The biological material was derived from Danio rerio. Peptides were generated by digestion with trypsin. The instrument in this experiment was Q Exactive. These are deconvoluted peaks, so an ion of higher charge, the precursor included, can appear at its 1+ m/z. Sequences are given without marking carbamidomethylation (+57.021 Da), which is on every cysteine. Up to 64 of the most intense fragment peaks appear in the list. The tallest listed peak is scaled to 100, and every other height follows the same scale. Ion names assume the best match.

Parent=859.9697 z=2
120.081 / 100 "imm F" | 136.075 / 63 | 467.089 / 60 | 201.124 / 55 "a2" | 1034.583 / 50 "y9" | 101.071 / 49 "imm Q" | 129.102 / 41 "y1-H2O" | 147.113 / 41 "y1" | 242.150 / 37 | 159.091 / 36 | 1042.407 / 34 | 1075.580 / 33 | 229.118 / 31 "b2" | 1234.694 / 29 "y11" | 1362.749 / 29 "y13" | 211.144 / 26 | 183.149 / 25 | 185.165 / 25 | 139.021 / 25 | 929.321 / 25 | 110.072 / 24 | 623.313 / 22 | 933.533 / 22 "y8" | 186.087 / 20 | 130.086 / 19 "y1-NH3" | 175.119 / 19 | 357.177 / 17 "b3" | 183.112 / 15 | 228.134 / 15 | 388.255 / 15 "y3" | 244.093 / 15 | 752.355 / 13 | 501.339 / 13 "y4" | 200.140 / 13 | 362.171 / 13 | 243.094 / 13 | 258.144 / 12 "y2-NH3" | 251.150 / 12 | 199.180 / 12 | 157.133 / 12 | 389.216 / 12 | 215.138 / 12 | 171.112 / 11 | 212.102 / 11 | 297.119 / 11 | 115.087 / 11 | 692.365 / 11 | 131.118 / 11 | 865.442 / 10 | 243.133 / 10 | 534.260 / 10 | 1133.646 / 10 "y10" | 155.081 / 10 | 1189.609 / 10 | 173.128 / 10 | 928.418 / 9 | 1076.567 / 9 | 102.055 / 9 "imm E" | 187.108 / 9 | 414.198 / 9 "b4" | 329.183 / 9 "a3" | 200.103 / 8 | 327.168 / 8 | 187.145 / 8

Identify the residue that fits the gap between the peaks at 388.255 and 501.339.
The gap amounts to 113.084; the matching residue is leucine or isoleucine (L/I) at residue mass 113.084.

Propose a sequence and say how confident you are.
DLQGATVTGFEVLLQK
Confidence in the match: 99%

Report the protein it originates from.
Growth arrest-specific 7 (gas7a, K4KDS6), residues 78 to 93.